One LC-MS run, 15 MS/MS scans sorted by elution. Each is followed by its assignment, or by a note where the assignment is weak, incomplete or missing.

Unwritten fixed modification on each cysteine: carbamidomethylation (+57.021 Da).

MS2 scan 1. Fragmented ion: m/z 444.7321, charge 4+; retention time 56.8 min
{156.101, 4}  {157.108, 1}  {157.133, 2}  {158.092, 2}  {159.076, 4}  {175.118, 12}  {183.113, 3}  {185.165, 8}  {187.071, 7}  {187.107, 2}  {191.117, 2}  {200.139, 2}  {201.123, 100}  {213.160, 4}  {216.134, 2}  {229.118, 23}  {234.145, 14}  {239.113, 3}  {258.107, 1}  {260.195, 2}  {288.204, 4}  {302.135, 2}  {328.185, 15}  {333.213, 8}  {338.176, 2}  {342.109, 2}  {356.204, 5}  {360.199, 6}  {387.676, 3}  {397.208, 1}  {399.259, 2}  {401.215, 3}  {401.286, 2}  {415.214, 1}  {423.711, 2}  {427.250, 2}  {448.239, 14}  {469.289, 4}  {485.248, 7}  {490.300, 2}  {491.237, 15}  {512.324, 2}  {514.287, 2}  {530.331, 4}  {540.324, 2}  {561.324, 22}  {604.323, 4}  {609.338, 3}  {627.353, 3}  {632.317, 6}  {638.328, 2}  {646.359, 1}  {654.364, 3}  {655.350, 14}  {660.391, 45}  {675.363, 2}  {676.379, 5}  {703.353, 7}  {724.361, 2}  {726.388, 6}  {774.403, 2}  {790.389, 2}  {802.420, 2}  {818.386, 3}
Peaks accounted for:
ion	m/z
b2	239.113
y2	260.195
Rank 1: THSM(ox)LKDQVM(ox)EALLK
Reliability: 0.40
Likely also present: RQALADALMNAR [z=3] - y1 175.118, b3 356.204, y3 360.199, b4 469.289, y4 491.237, b5 540.324, y5 604.323, b6 655.350, y6 675.363, b7 726.388, y7 790.389

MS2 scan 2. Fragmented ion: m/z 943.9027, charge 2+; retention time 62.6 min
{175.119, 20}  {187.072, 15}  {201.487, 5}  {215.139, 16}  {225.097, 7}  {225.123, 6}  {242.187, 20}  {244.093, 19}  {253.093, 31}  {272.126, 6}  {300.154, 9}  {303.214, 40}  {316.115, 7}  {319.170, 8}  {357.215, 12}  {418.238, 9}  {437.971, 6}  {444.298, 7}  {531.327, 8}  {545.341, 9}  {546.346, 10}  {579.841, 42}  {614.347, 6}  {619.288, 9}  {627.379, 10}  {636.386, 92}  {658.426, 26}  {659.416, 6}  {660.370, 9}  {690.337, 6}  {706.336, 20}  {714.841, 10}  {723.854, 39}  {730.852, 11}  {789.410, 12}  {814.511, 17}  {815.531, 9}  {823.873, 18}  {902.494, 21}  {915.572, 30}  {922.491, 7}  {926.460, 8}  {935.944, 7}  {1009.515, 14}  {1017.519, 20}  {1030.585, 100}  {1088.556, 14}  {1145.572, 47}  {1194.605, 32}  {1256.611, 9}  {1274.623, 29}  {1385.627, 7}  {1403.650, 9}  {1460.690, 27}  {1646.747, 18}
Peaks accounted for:
ion	m/z
y13	1460.690
y1	175.119
y15	1646.747
y15²⁺	823.873
y13²⁺	730.852
y5	619.288
y12	1403.650
y12-H2O	1385.627
y6	690.337
Rank 1: (pyro)-QEDAGPTNNWTAPAEM(ox)R
Reliability: 0.90
Precursor error: +0.4 ppm | Protein: Phosphoenolpyruvate carboxykinase [GTP] (pckG, Q1LHC7) | Species: Cupriavidus metallidurans

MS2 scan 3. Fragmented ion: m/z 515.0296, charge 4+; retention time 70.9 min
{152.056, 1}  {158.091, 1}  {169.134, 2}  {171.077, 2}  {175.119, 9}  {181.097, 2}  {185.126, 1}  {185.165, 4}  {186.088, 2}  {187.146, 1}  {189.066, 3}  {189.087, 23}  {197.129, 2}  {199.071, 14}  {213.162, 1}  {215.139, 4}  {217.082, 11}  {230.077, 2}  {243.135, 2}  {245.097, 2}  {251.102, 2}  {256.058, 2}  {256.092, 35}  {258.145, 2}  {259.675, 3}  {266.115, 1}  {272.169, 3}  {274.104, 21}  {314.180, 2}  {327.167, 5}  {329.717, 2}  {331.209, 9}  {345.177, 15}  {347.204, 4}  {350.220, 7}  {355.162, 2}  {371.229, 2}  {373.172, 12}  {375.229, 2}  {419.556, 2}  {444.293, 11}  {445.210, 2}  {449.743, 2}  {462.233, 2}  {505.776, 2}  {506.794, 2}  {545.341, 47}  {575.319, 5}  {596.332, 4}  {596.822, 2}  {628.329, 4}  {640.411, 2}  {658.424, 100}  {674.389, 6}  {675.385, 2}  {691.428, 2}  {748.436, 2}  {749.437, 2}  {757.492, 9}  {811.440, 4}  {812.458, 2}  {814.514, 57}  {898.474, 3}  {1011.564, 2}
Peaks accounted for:
ion	m/z
y1	175.119
b3	350.220
b7	674.389
y5	575.319
y3	347.204
y7	811.440
y11-CH4SO²⁺	596.332
y11²⁺	628.329
a2	185.165
y8	898.474
y4	462.233
y9	1011.564
y8²⁺	449.743
y4-NH3	445.210
y1-NH3	158.091
b2	213.162
Rank 1: VLHPVAGQPM(ox)LSHVLDTAR
Reliability: 0.90
Precursor error: +0.2 ppm | Protein: Bifunctional protein GlmU (glmU, Q1LS04) | Species: Cupriavidus metallidurans
Likely also present: DTGVITLGVR [z=2] - b2 217.082, b3 274.104, y3 331.209, b4 373.172, y4 444.293, y5 545.341, y6 658.424, y7 757.492, y8 814.514

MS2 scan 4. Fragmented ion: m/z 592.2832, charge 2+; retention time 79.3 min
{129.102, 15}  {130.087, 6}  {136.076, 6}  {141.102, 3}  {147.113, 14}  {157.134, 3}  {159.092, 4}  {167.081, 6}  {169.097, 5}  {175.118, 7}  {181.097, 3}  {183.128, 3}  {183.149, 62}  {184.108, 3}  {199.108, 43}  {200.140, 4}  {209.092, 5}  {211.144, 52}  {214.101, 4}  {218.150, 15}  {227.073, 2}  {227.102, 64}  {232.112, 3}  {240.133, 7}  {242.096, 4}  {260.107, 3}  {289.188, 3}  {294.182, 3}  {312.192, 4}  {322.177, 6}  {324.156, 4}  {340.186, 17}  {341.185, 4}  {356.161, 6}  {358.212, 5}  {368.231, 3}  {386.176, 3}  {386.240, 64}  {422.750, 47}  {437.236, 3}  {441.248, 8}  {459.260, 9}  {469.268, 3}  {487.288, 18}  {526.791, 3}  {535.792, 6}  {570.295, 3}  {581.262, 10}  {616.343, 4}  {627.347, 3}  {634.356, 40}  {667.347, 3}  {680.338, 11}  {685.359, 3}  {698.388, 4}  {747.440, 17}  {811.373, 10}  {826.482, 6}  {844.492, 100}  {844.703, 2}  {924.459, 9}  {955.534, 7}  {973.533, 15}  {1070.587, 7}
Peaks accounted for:
ion	m/z
y6	680.338
y5	581.262
y7	811.373
y8	924.459
y1	175.118
b3-NH3	356.161
b2-H2O	242.096
a2	232.112
b2	260.107
Rank 1: QMLMVSGFDR
Reliability: 0.90
Precursor error: -0.6 ppm | Protein: Aspartate--tRNA(Asp/Asn) ligase (aspS, Q1LRG2) | Species: Cupriavidus metallidurans
Likely also present: LPEPIFTPAAK [z=2] - y1 147.113, b2 211.144, y2 218.150, y3 289.188, b3 340.186, y4 386.240, b4 437.236, y5 487.288, y6 634.356, y7 747.440, y8 844.492, y9 973.533, y10 1070.587

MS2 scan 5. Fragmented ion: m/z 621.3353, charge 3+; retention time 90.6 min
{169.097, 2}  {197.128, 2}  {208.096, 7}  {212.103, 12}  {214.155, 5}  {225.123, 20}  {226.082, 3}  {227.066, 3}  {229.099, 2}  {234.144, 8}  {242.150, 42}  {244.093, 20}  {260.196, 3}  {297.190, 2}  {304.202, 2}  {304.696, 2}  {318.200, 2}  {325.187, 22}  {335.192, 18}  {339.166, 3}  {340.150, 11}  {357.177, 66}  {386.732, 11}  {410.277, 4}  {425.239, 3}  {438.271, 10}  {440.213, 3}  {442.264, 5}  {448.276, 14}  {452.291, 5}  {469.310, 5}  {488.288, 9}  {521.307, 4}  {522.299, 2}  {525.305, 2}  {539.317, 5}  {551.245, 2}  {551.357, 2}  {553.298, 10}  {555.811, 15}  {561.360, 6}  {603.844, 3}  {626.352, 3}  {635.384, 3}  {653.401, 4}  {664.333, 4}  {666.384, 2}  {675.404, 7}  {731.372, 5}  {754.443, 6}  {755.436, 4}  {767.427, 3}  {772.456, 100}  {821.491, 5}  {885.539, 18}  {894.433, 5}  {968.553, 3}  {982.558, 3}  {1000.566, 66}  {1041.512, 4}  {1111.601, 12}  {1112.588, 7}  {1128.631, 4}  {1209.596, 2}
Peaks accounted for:
ion	m/z
y4	488.288
b8	821.491
b4-NH3	452.291
y6	731.372
y7	894.433
b4	469.310
b6	653.401
y8	1041.512
b9	968.553
b6-H2O	635.384
y2	260.196
b6-H2O²⁺	318.200
y10	1209.596
Rank 1: KLLNPSPAFYNEPMLK
Reliability: 0.90
Precursor error: +1.8 ppm | Protein: Acetylornithine aminotransferase (argD, Q1LJE1) | Species: Cupriavidus metallidurans
Likely also present: LQDLPNLLTSK [z=2] - y2 234.144, b2 242.150, y3 335.192, b3 357.177, y4 448.276, y5 561.360, y6 675.404, y7 772.456, y8 885.539, y9 1000.566

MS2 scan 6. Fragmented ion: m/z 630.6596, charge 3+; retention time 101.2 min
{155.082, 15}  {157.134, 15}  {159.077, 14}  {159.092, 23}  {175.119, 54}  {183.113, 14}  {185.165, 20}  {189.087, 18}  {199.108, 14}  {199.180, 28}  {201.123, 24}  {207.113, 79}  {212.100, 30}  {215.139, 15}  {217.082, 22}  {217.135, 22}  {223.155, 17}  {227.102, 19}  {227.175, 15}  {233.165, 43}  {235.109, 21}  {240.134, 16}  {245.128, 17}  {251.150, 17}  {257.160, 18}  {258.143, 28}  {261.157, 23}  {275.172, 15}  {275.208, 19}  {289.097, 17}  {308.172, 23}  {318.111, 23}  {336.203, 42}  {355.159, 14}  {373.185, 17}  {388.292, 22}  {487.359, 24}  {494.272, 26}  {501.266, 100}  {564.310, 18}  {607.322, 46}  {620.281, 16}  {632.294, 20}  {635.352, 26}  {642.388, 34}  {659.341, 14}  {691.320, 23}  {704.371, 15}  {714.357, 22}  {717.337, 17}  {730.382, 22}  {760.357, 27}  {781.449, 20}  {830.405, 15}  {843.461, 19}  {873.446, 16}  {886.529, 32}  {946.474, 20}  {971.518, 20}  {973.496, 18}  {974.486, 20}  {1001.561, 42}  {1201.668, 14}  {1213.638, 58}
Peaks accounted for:
ion	m/z
y11	1213.638
y1	175.119
y11²⁺	607.322
a2	233.165
b2	261.157
y8	946.474
y5	632.294
Rank 1: IFADMVPGISVKPDNMR
Reliability: 0.90
Precursor error: +1.6 ppm | Protein: Argininosuccinate lyase (argH, Q1LJQ2) | Species: Cupriavidus metallidurans

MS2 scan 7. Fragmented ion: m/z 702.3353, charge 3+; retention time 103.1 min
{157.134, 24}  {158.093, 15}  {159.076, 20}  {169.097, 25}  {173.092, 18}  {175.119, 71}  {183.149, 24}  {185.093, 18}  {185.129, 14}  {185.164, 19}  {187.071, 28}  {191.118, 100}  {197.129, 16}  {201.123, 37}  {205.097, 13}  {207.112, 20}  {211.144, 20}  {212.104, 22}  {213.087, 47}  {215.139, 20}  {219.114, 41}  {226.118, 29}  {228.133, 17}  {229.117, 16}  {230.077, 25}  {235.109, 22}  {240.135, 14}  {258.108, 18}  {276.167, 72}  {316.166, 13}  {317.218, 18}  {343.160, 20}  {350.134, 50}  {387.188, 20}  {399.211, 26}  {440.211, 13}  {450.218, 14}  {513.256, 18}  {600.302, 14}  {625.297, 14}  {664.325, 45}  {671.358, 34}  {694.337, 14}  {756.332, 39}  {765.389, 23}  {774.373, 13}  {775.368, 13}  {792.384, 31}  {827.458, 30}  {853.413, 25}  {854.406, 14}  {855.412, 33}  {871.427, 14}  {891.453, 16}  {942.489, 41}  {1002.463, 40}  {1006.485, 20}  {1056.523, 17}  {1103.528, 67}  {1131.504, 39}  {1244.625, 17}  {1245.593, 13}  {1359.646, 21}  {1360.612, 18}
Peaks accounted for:
ion	m/z
y2	276.167
y1	175.119
y10	1103.528
y6	664.325
b9	1002.463
y7	792.384
b2	230.077
b8-H2O	853.413
b3	343.160
y9	1006.485
y8	891.453
y1-NH3	158.093
b8	871.427
b8-NH3	854.406
b6	625.297
y7-NH3	775.368
internal-DINP	440.211
internal-PAF	316.166
y7-H2O	774.373
Rank 1: NDINPAFVMPDVQSSVDTR
Reliability: 0.99
Precursor error: -2.6 ppm | Protein: GTP cyclohydrolase FolE2 2 (folE2-2, Q1LK35) | Species: Cupriavidus metallidurans

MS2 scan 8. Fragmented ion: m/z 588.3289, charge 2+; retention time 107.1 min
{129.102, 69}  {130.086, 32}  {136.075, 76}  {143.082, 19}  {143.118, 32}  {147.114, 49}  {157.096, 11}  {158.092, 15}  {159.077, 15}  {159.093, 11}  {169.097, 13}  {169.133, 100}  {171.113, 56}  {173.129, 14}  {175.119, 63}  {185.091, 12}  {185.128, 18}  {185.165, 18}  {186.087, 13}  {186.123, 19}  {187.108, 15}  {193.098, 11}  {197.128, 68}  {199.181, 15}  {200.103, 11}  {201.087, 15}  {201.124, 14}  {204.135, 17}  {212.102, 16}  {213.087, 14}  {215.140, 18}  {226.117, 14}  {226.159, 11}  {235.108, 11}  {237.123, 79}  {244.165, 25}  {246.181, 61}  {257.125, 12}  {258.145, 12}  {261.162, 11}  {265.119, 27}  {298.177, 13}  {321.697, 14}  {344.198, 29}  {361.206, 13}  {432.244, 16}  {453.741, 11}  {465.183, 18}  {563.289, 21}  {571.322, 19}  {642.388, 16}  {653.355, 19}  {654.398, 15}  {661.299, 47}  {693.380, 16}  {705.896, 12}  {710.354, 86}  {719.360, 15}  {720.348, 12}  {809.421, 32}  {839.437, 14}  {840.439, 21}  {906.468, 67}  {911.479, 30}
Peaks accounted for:
ion	m/z
y6	710.354
y1-H2O	129.102
y8	906.468
y2	246.181
b2	171.113
y1	147.114
internal-PVFMAD	661.299
a2	143.118
y7	809.421
y1-NH3	130.086
internal-PVF	344.198
y5	563.289
internal-FMAD	465.183
y4	432.244
y3	361.206
y8²⁺	453.741
Rank 1: LGVPVFMADVK
Reliability: 0.99
Precursor error: +1.0 ppm | Protein: ATPase (yjgR, Q1LQA4) | Species: Cupriavidus metallidurans

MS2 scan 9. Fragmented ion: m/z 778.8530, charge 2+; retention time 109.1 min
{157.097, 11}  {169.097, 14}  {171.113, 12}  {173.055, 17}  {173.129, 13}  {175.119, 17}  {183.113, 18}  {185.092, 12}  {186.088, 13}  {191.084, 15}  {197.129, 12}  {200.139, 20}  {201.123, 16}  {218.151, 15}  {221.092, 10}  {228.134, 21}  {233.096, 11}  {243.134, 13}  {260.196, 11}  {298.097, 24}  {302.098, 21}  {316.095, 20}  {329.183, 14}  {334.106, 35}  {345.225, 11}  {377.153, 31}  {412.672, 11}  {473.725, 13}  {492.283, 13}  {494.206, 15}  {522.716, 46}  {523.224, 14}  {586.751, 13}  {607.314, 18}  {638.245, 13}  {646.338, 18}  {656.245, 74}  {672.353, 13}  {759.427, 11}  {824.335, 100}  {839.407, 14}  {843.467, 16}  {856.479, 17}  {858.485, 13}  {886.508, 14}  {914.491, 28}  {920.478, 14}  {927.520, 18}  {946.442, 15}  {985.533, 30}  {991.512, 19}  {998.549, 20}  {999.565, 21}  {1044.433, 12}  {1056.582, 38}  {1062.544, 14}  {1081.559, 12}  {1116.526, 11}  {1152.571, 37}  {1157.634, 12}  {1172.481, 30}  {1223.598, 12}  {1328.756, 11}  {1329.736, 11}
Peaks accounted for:
ion	m/z
y10	1152.571
b3	334.106
b3-H2O	316.095
y5	607.314
a2	191.084
y4	492.283
y11	1223.598
y2	260.196
Rank 1: MSDAPSDFVDTMLK
Reliability: 0.90
Precursor error: +1.0 ppm | Protein: Negative transcriptional regulator (Rmet_4524, Q1LEN7) | Species: Cupriavidus metallidurans
Likely also present: HCTAADPAYGAGVAAAIEM(ox)IEAK [z=3] - y2 218.151, b2 298.097, b6 656.245, b8 824.335, y8 920.478, y9 991.512, y10 1062.544, b12 1172.481

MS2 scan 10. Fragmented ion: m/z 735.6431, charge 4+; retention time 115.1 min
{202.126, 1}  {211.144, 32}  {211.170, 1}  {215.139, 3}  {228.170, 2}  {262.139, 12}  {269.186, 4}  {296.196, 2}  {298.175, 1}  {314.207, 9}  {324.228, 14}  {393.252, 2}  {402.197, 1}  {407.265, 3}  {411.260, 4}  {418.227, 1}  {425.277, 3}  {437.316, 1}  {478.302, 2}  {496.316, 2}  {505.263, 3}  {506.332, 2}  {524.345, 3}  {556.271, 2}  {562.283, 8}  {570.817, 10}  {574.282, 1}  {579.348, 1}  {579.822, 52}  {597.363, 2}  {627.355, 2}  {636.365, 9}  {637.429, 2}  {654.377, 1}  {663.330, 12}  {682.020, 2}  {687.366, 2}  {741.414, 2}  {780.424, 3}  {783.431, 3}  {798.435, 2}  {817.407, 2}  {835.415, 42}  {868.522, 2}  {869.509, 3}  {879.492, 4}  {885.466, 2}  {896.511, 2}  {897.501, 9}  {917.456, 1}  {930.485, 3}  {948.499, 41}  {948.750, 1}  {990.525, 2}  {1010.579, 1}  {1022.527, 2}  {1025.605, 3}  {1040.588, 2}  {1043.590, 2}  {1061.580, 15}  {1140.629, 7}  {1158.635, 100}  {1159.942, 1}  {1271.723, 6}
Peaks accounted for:
ion	m/z
b8-NH3	879.492
b7	783.431
b8	896.511
b5	627.355
y18-CH4SO²⁺	990.525
y18²⁺	1022.527
a8	868.522
y18³⁺	682.020
y16²⁺	917.456
Rank 1: RIEEVVGIPIDM(ox)VSTGPDRDETILLR
Reliability: 0.60
Likely also present: SLLPLLTATGSGVKD [z=2] - y2 262.139, b3 314.207, b4 411.260, y4 418.227, y5 505.263, b5 524.345, y6 562.283, b6 637.429, y7 663.330, y9 835.415, y10 948.499, y11 1061.580, y12 1158.635, y13 1271.723

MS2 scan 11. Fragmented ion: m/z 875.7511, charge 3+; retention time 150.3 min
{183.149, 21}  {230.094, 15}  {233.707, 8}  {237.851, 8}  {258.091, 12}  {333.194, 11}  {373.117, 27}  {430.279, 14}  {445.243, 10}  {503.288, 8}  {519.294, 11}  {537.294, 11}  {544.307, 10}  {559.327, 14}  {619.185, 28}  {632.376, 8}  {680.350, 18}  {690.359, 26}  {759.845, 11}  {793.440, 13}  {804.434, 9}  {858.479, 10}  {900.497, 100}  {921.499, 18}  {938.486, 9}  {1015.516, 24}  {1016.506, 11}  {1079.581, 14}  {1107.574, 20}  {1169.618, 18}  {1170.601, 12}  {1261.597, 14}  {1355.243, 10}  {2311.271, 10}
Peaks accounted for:
ion	m/z
y8	900.497
internal-PCDMD	619.185
internal-PCD	373.117
y6	690.359
y9	1015.516
b10	1107.574
b9	921.499
b6	680.350
internal-PC-CO	230.094
y11	1261.597
a10	1079.581
y5	559.327
y4	430.279
b7	793.440
internal-PC	258.091
y13²⁺	759.845
Rank 1: AVICVHLAGWPCDMDPIMELAAR
Reliability: 0.90
Precursor error: -2.2 ppm | Protein: Aminotransferase (DegT/DnrJ/EryC1/StrS-family) (Rmet_2724, Q1LJS9) | Species: Cupriavidus metallidurans

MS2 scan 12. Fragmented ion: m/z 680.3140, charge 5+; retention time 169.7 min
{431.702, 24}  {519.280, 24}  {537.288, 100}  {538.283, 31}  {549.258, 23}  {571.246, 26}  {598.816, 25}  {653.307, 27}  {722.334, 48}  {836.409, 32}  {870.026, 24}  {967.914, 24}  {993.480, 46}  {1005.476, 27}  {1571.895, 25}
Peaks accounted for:
ion	m/z
y4	537.288
b7	722.334
b10	993.480
y4-H2O	519.280
Rank 1: DAHPMAVLTGLVGAMSAFYHDAM(ox)DIDDPHQR
Reliability: 0.35
Not ruled out: DAHPMAVLTGLVGAM(ox)SAFYHDAMDIDDPHQR (prob. 0.25)

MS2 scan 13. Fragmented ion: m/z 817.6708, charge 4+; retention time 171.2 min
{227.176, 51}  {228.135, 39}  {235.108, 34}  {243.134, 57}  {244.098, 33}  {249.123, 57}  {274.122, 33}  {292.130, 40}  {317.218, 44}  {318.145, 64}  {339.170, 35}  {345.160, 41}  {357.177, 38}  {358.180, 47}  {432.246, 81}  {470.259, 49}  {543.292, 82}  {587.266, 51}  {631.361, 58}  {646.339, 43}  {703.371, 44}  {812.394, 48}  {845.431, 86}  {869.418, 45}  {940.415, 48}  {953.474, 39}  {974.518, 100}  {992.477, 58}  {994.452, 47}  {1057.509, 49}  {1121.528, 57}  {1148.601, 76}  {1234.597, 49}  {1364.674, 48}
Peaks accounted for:
ion	m/z
y9	845.431
y4	432.246
b13	1148.601
y10	992.477
b14²⁺	631.361
y11	1121.528
b2	227.176
y12	1234.597
y3	317.218
internal-CLA	345.160
internal-IGG	228.135
internal-AGDL	357.177
Rank 1: IIGGGIVGTHAGDLISEVCLAIEM(ox)GADAVDIGK
Reliability: 0.90
Precursor error: +0.4 ppm | Protein: Dihydrolipoyl dehydrogenase (lpdA, Q1LP41) | Species: Cupriavidus metallidurans

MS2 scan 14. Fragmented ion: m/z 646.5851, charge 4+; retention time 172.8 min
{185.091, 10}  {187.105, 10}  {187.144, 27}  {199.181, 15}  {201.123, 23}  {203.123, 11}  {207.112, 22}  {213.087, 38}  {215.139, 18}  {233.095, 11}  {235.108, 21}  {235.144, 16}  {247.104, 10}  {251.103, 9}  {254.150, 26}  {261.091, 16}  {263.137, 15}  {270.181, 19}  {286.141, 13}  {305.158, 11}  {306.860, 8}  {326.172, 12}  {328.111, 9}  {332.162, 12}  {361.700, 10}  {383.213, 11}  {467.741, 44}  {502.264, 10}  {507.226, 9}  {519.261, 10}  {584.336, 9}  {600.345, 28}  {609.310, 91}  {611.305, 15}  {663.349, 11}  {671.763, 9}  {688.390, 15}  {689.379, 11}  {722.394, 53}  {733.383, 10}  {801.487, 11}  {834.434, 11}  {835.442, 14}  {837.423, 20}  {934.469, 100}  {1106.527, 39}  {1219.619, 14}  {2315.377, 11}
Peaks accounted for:
ion	m/z
y8	934.469
y5	609.310
y6	722.394
y8²⁺	467.741
y10	1106.527
internal-DP	213.087
internal-TL-CO	187.144
y7	837.423
b3	270.181
internal-TL	215.139
internal-VY-CO	235.144
internal-ME	261.091
internal-VY	263.137
y11	1219.619
internal-IGD	286.141
internal-PDL	326.172
y5²⁺	305.158
y3	383.213
internal-ME-CO	233.095
y6²⁺	361.700
internal-DP-CO	185.091
b5-H2O	502.264
internal-YS	251.103
Rank 1: GLVYSVMETLGTLIGDPDLPEHAR
Reliability: 0.90
Precursor error: +2.4 ppm | Protein: Major surface protein 3 (Rmet_2133, Q1LLG4) | Species: Cupriavidus metallidurans

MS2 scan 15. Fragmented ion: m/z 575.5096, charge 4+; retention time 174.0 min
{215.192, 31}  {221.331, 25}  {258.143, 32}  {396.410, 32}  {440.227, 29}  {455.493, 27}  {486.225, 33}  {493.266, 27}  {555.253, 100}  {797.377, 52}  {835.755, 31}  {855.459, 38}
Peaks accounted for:
ion	m/z
b5	555.253
b7	797.377
y9²⁺	486.225
y2-H2O	258.143
b4	440.227
Rank 1: DRAPDLEVDGEMHGDSALDEK
Reliability: 0.60

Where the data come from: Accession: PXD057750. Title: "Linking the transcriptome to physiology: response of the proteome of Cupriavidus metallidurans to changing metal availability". In terms of species, the sample is from Cupriavidus metallidurans CH34. The proteins were cleaved with trypsin. Spectra were acquired by HCD fragmentation; the instrument was Orbitrap Exploris 480.